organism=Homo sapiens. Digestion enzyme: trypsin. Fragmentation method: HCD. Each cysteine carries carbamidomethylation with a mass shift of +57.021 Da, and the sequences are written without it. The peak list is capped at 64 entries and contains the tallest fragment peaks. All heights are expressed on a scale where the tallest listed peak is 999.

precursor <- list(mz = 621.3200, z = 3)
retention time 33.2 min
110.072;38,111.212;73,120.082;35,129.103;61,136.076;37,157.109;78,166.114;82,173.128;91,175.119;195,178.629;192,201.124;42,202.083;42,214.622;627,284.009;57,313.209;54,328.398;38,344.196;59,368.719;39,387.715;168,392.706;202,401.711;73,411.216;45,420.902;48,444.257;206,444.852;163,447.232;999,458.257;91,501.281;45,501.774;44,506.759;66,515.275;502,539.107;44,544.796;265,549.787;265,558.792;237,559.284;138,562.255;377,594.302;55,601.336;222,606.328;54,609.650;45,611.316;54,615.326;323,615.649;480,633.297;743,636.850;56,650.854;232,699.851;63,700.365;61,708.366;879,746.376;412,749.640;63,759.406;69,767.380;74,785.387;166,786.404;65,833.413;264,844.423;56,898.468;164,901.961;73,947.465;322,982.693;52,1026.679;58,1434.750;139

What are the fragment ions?
y1 (175.12) | y4 (447.23) | y5 (562.26) | y6 (633.30) | y7 (746.38) | y8 (833.41) | y9 (947.47) | b2 (313.21) | b2 2+ (157.11) | b3 2+ (214.62) | b7 2+ (401.71) | b8 2+ (458.26) | b9 2+ (515.28) | b10 2+ (558.79) | b12 2+ (650.85) | b13 2+ (708.37) | b16 2+ (844.42) | b7-NH3 (785.39) | b7-H2O 2+ (392.71) | b8-NH3 (898.47) | b9-NH3 2+ (506.76) | b10-H2O 2+ (549.79) | b11-H2O 2+ (606.33) | b13-NH3 2+ (699.85) | precursor-NH3 3+ (615.65) | IS-CO internal (173.13) | IS internal (201.12) | NS internal (202.08)

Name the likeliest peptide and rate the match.
RRDISSSLNSLADSNAR
Confidence in the match: 99%

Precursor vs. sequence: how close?
Calc. m/z 621.3207, error -1.1 ppm.

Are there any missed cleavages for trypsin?
Total missed: 2 (after R1 and R2).

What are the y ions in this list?
y1, y4, y5, y6, y7, y8 and y9.